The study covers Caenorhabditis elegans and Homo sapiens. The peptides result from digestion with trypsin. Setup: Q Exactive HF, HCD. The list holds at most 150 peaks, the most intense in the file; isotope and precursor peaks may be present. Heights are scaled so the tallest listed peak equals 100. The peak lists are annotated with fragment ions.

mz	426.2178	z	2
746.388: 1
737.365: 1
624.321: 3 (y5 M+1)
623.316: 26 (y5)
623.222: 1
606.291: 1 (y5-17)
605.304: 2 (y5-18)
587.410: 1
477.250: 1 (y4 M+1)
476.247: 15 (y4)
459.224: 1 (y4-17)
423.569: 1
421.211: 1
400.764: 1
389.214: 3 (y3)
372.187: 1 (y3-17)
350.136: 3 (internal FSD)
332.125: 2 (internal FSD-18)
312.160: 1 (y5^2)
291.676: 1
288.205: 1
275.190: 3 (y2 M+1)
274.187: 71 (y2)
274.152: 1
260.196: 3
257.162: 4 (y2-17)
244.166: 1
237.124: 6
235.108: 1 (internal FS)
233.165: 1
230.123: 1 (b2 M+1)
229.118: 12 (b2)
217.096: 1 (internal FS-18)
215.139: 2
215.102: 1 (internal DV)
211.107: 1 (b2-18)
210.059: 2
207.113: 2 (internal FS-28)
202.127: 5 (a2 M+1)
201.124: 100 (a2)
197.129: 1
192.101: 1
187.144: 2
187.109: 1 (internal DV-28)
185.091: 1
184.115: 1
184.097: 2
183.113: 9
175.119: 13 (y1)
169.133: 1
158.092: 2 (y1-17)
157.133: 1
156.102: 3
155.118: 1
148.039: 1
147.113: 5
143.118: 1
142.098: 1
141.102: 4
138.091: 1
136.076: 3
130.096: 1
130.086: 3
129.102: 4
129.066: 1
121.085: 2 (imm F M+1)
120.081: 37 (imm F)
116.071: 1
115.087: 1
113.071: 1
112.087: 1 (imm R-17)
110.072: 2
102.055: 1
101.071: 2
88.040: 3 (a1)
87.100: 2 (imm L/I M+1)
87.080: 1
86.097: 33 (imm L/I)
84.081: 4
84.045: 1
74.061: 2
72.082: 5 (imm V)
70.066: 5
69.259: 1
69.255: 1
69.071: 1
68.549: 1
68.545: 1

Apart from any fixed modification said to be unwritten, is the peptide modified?
No, nothing to report.

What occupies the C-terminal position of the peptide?
R, arginine.

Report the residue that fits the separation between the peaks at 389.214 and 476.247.
A gap of 87.033 fits serine (S), residue mass 87.032.

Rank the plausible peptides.
  DLFSDVR	high

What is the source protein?
Glutaredoxin domain-containing protein (glrx-21, Q9N4P2, Caenorhabditis elegans), residues 38 to 44.

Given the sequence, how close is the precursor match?
m/z calculated: 426.2165. Resulting error: +3.0 ppm.

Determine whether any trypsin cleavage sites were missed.
Zero.